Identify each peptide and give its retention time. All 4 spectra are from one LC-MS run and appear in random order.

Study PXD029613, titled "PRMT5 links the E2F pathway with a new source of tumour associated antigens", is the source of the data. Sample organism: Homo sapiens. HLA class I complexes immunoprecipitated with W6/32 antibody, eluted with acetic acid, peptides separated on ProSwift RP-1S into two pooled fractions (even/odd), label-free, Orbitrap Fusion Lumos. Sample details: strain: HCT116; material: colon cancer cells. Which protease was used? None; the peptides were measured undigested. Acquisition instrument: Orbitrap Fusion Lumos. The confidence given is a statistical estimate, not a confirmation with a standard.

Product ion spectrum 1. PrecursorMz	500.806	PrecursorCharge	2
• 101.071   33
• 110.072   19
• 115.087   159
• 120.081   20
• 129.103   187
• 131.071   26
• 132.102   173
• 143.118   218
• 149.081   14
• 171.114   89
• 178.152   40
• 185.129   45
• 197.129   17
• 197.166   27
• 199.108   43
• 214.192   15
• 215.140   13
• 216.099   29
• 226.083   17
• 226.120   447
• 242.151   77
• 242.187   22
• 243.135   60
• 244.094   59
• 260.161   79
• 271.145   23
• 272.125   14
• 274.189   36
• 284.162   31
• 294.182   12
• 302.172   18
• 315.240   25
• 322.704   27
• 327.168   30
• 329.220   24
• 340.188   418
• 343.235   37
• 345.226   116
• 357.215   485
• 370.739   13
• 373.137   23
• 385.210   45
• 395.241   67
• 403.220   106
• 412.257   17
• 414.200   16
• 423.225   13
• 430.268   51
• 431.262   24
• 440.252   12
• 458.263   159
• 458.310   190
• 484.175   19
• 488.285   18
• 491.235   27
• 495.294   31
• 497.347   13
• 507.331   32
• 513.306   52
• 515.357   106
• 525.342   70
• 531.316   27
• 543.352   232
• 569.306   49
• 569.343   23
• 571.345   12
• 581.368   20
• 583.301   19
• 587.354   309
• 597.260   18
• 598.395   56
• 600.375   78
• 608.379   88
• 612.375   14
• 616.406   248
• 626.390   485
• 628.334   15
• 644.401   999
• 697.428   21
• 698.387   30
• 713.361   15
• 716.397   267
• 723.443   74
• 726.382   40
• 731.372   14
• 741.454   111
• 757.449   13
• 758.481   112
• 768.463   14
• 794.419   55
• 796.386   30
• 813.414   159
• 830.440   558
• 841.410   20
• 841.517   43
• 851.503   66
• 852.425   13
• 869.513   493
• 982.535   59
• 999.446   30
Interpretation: KISTITPQI - confident, 99%
Peak annotations:
| m/z | ion |
|---|---|
| 101.071 | immonium Q |
| 132.102 | y1 |
| 197.129 | int(TI-18) |
| 199.108 | int(TP) |
| 214.192 | a2 |
| 215.140 | int(TI) |
| 226.120 | int(PQ) |
| 242.151 | y2-18 |
| 242.187 | b2 |
| 243.135 | y2-17 |
| 260.161 | y2 |
| 284.162 | int(IST-18) |
| 302.172 | int(IST) |
| 322.704 | b6^2+ |
| 327.168 | int(TPQ) |
| 329.220 | b3 |
| 340.188 | y3-17 |
| 357.215 | y3 |
| 403.220 | int(STIT) |
| 412.257 | b4-18 |
| 430.268 | b4 |
| 440.252 | y4-18 |
| 458.263 | y4 |
| 515.357 | a5 |
| 525.342 | b5-18 |
| 543.352 | b5 |
| 571.345 | y5 |
| 616.406 | a6 |
| 626.390 | b6-18 |
| 644.401 | b6 |
| 723.443 | b7-18 |
| 741.454 | b7 |
| 841.517 | a8 |
| 851.503 | b8-18 |
| 869.513 | b8 |
Probable co-eluting peptide: GLNEEIARV, charge 2, m/z 500.77; its peaks: b2 171.114, y2 274.189, y3 345.226, b4 414.200, y4 458.310, y5 587.354, y6 716.397, y7 830.440
RT: 52.3 min

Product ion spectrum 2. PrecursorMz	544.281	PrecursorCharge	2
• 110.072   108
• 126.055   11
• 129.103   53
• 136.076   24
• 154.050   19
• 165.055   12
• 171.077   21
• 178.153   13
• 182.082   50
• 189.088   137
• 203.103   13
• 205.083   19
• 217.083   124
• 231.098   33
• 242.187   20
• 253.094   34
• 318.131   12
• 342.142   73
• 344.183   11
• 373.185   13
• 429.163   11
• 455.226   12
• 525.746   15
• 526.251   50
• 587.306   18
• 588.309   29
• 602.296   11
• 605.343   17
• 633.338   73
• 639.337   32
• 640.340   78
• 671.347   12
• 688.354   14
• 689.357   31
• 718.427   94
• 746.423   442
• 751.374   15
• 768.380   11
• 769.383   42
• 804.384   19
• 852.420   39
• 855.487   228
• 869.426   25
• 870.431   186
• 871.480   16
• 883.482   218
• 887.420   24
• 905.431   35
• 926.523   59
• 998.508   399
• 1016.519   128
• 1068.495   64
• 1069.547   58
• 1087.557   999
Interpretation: SERIFLHDA - confident, 99%
Peak annotations:
| m/z | ion |
|---|---|
| 110.072 | immonium H |
| 189.088 | a2 |
| 205.083 | y2 |
| 217.083 | b2 |
| 342.142 | y3 |
| 373.185 | b3 |
| 455.226 | y4 |
| 602.296 | y5 |
| 605.343 | a5 |
| 633.338 | b5 |
| 718.427 | a6 |
| 746.423 | b6 |
| 855.487 | a7 |
| 871.480 | y7 |
| 883.482 | b7 |
| 998.508 | b8 |
| 1087.557 | prec |
Probable co-eluting peptide: SETELKDTY, charge 2, m/z 543.25; its peaks: y1 182.082, b3 318.131, y4 526.251, y5 639.337, b6 688.354, y6 768.380, y7 869.426
RT: 40.0 min

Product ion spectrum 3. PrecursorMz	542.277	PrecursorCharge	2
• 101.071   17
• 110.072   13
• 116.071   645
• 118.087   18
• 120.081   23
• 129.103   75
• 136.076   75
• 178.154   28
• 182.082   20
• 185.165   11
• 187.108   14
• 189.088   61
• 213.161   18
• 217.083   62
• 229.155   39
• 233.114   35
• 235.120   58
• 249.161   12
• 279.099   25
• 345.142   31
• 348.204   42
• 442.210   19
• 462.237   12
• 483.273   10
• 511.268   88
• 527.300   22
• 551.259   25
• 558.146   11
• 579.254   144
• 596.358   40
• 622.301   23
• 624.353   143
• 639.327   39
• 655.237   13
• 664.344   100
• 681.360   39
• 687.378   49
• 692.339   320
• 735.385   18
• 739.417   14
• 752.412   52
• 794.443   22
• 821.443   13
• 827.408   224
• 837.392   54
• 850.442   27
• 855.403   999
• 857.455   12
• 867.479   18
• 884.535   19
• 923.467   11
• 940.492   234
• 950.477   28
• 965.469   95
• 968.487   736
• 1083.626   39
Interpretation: SEQPHIYIP - confident, 99%
Peak annotations:
| m/z | ion |
|---|---|
| 101.071 | immonium Q |
| 110.072 | immonium H |
| 116.071 | y1 |
| 136.076 | immonium Y |
| 189.088 | a2 |
| 217.083 | b2 |
| 229.155 | y2 |
| 235.120 | int(PH) |
| 345.142 | b3 |
| 348.204 | int(PHI) |
| 511.268 | int(PHIY) |
| 527.300 | int(HIYI) |
| 551.259 | a5 |
| 579.254 | b5 |
| 624.353 | int(PHIYI) |
| 664.344 | a6 |
| 692.339 | b6 |
| 739.417 | y6 |
| 827.408 | a7 |
| 837.392 | b7-18 |
| 850.442 | y7-17 |
| 855.403 | b7 |
| 867.479 | y7 |
| 940.492 | a8 |
| 950.477 | b8-18 |
| 968.487 | b8 |
RT: 58.4 min

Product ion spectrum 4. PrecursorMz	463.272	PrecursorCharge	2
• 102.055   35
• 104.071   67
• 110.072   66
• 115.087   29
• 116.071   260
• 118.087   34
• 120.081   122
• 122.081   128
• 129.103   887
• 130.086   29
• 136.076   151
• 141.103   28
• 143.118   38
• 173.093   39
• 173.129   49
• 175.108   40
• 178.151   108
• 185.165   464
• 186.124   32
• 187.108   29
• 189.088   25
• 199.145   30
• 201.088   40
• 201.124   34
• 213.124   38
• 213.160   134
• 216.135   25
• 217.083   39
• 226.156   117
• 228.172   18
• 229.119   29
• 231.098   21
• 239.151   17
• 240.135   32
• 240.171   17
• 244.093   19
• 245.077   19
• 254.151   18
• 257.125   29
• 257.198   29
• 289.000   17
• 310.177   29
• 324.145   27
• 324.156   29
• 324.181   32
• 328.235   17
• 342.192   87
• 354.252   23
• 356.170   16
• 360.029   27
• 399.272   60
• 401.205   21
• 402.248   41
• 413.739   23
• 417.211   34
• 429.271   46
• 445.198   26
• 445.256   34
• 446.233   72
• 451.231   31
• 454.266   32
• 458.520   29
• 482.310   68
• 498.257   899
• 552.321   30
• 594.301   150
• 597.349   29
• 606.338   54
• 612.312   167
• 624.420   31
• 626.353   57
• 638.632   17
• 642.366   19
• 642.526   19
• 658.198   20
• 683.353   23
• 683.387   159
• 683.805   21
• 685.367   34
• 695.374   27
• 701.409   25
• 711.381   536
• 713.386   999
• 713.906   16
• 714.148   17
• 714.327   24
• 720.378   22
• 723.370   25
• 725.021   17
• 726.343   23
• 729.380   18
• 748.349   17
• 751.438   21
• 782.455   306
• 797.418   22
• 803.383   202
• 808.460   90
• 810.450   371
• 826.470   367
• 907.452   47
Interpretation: VLSKPPEGV - confident, 99%
Peak annotations:
| m/z | ion |
|---|---|
| 102.055 | immonium E |
| 118.087 | y1 |
| 175.108 | y2 |
| 185.165 | a2 |
| 213.160 | b2 |
| 324.156 | int(PPE) |
| 401.205 | y4 |
| 413.739 | y8^2+ |
| 454.266 | prec-18^2+ |
| 498.257 | y5 |
| 626.353 | y6 |
| 695.374 | y7-18 |
| 713.386 | y7 |
| 751.438 | b7 |
| 808.460 | b8 |
| 826.470 | y8 |
RT: 40.3 min